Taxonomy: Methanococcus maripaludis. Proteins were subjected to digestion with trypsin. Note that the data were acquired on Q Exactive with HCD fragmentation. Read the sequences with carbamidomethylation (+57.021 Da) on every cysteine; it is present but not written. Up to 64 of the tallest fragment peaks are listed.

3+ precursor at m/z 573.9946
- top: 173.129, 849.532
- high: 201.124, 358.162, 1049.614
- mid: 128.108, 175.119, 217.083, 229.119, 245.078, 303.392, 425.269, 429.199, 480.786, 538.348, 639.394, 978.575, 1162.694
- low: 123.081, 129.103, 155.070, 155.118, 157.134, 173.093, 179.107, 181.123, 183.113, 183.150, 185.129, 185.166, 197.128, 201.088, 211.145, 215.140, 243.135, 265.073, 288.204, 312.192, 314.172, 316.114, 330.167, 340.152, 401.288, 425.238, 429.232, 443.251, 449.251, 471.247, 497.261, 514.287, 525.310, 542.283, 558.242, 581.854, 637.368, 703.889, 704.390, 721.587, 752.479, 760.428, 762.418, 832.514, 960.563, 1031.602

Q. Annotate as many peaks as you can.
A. LA-CO internal = 157.134, AE-CO internal = 173.093, a2 = 173.129, y1 = 175.119, b2-H2O = 183.113, PL-CO internal = 183.150, LA internal = 185.129, LT-H2O internal = 197.128, AE internal = 201.088, b2 = 201.124, PL internal = 211.145, LT internal = 215.140, DE-CO internal = 217.083, LD internal = 229.119, EL internal = 243.135, DE internal = 245.078, y2 = 288.204, PLT internal = 312.192, ELA internal = 314.172, LDE-H2O internal = 340.152, LDE internal = 358.162, y3 = 401.288, y7^2 = 425.269, DELA internal = 429.199, b4 = 429.232, PLTH internal = 449.251, LDEL internal = 471.247, y8-H2O^2 = 480.786, y9^2 = 525.310, y4 = 538.348, y10^2 = 581.854, y11-H2O^2 = 637.368, y5 = 639.394, y12^2 = 703.889, y12^2+i = 704.390, y6 = 752.479, y13^2 = 760.428, y7-NH3 = 832.514, y7 = 849.532, y8-H2O = 960.563, y8 = 978.575, y9-H2O = 1031.602, y9 = 1049.614, y10 = 1162.694

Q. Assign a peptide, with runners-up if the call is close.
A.
* TVLDELAEPLTHLIR (secure)

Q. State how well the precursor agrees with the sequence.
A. The calculated m/z equals 573.9928; accordingly, the error equals +3.1 ppm.

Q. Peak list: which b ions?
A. b2 and b4.

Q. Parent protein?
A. Chemotaxis protein CheA (HNP85_000631, A0A8T4CL67), residues 644 to 658; the same sequence is also encoded elsewhere (other genes: 12).